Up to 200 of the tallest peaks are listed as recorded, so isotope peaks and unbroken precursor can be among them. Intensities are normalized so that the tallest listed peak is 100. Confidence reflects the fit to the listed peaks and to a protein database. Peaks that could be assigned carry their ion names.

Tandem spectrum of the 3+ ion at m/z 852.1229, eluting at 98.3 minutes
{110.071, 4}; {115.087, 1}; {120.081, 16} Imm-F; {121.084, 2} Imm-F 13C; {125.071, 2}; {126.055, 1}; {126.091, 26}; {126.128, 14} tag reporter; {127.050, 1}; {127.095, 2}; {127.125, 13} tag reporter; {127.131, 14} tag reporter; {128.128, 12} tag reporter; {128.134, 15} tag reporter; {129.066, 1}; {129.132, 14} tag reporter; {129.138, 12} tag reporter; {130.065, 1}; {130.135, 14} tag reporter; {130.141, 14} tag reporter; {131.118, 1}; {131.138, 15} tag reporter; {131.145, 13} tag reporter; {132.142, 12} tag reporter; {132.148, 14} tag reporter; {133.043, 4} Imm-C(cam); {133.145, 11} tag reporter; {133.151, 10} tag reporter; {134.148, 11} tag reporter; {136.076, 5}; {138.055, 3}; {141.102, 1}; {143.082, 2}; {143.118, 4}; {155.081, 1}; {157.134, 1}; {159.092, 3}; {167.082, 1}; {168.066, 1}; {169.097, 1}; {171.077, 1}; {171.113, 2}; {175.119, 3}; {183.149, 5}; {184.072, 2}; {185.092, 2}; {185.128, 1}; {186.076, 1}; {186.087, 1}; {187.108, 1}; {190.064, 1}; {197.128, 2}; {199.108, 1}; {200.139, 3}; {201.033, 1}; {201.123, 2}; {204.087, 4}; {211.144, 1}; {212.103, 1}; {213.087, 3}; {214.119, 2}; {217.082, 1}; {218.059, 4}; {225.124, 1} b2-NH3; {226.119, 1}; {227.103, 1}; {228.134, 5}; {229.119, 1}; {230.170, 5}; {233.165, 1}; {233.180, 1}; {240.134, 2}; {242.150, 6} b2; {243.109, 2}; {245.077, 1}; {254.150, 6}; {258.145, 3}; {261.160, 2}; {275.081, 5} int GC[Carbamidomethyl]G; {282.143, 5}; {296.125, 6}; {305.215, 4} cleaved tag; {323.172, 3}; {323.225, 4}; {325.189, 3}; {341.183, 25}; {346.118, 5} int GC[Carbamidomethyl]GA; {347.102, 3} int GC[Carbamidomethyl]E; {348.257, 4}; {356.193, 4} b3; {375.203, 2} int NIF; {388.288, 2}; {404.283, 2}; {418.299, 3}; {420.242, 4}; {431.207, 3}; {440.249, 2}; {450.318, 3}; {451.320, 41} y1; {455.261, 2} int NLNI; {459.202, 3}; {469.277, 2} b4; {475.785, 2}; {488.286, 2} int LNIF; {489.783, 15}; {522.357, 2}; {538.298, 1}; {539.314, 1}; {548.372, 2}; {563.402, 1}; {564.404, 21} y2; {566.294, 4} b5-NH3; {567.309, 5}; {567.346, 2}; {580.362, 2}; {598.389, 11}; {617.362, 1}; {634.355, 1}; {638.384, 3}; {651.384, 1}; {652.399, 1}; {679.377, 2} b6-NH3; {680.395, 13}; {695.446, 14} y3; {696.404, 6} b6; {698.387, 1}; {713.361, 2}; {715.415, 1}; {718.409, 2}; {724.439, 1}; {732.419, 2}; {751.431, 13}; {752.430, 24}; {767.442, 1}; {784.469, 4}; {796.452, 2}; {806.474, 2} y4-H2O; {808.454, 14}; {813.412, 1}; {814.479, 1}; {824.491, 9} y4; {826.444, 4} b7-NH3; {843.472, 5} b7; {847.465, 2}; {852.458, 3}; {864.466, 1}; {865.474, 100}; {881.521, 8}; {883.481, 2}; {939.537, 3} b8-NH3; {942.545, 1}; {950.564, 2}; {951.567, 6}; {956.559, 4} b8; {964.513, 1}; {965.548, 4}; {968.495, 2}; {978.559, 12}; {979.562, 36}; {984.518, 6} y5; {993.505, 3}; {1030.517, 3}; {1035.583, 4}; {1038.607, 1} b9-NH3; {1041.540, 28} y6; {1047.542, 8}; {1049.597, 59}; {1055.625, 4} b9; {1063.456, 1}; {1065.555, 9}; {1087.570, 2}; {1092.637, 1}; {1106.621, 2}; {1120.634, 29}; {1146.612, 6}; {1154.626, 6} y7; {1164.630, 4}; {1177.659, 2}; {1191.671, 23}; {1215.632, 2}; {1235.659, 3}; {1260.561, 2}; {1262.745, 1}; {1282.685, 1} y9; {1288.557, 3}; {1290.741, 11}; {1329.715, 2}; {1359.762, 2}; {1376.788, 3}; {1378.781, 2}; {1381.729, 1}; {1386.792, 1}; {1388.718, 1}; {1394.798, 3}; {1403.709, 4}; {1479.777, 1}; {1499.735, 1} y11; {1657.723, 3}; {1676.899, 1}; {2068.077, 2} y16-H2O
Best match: LQNLNIFLVGC[Carbamidomethyl]GAIGC[Carbamidomethyl]EMLK[TMTpro] (high)
Modifications: carbamidomethylation on C11, carbamidomethylation on C16 and a TMTpro tag on K20
Molecular formula: C106[13C]7H189N27[15N]2O31S3
Calculated mass: 2553.3442 Da
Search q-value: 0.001
From protein: Ubiquitin-like modifier activating enzyme 6 (Uba6, A0ABK0LTY5)
Protein positions: 722-741
Measured neutral mass: 2553.347 Da

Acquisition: The sample under study is from Rattus norvegicus. Recorded for this sample: material: hippocampus; time: young adult (8 weeks old at start); tmt mix: ethanol gavage and water gavage rats; fraction: 13. Cleavage enzyme: trypsin. What were the spectra measured on? Q Exactive HF.